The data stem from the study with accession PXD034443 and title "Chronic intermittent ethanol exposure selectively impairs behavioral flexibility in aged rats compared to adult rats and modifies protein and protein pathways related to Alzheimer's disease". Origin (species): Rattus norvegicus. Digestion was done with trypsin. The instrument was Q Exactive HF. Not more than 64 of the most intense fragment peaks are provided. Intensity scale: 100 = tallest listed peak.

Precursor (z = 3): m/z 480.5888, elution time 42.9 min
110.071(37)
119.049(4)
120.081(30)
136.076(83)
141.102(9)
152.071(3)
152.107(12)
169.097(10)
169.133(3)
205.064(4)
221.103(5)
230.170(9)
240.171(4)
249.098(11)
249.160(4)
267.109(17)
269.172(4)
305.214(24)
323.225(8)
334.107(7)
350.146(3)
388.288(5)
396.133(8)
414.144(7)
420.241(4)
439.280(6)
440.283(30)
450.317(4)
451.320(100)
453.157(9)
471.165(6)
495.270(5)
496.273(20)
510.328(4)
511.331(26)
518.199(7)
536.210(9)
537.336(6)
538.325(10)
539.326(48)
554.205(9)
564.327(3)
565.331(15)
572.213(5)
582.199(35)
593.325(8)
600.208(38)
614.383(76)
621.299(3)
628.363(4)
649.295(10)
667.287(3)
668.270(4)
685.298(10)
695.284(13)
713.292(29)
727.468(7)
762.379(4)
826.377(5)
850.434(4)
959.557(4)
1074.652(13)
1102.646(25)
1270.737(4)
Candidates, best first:
- EHM[+15.9949]GEILYK[+304.2071] (99%)
Modifications: oxidation on M3 and a TMTpro tag on K9 | Calculated monoisotopic mass: 1438.7451 Da | Precursor error: -0.4 ppm | Bond coverage: 7 of 8 | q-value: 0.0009 | Observed mass: 1438.745 Da | Residues whose order the peaks leave open: E1-H2
Assigned peaks: {"110.071": "H immonium", "136.076": "Y immonium", "205.064": "internal-M[+15.9949]G", "249.098": "b2-H2O", "267.109": "b2", "305.214": "intact tag", "334.107": "internal-M[+15.9949]GE", "350.146": "b3-CH4SO", "396.133": "b3-H2O", "414.144": "b3", "451.320": "y1", "453.157": "b4-H2O", "471.165": "b4", "536.210": "b5-CH4SO", "572.213": "a5", "582.199": "b5-H2O", "600.208": "b5", "614.383": "y2", "649.295": "b6-CH4SO", "685.298": "a6", "695.284": "b6-H2O", "713.292": "b6", "727.468": "y3", "762.379": "b7-CH4SO", "826.377": "b7"}